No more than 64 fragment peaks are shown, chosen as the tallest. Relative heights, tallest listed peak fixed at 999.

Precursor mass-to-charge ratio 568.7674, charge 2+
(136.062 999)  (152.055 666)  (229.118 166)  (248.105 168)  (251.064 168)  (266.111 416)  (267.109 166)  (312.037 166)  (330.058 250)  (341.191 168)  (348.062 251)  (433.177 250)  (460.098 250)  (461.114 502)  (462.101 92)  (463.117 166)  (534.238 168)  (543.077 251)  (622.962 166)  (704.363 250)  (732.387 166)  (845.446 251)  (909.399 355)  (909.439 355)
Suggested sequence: VEGM[Oxidation]SLEEAR
How sure: 0.60
Other candidates: none of these (0.40)
Assigned peaks:
y6 704.363
b2 229.118
b4 433.177

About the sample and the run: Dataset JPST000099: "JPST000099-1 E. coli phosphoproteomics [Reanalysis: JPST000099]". Derived from Escherichia coli. Recorded for this sample: extract: phosphopeptide enrichment. Cleavage enzyme: trypsin. The instrument in this experiment was TripleTOF 5600.